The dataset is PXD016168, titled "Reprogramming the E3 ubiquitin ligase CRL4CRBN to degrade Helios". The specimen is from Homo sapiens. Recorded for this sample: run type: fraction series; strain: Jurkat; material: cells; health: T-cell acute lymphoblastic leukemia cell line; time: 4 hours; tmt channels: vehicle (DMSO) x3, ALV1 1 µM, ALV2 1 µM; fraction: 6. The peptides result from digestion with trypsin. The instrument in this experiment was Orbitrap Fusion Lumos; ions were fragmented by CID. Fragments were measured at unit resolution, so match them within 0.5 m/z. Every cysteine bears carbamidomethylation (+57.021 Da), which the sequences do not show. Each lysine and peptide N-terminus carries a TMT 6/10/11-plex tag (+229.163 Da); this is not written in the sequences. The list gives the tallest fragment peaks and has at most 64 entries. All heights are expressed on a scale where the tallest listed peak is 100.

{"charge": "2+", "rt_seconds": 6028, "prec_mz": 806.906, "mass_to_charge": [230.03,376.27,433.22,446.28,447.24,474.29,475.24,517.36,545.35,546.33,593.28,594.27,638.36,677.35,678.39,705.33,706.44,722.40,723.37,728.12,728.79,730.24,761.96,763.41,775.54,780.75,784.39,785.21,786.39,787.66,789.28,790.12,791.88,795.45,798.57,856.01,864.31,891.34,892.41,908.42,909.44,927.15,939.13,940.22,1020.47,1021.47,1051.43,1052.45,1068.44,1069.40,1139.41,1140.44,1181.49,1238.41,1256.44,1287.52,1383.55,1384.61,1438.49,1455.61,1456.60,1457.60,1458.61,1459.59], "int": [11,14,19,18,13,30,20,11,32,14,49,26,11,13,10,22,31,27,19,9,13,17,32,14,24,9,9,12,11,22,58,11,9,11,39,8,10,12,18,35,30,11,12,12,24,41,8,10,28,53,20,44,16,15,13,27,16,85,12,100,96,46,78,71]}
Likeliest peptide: PFACWECGK - 99%
Chemical formula: C67[13C]8H111N15[15N]2O18S2 | Calculated mass: 1611.7944 Da | Intensity explained: 23% | Cleavages seen: 7 of 8 | Taxon: Homo sapiens | Order not shown by the fragments: P1-F2
Annotation: 593.28 y3, 908.42 y5, 545.35 b3, 474.29 b2, 1068.44 y6, 722.40 y4, 1020.47 b6, 705.33 b4, 1139.41 y7, 433.22 y2, 446.28 a2, 376.27 y1, 546.33 b3 iso1, 677.35 a4, 891.34 b5, 517.36 a3, 1051.43 y6-NH3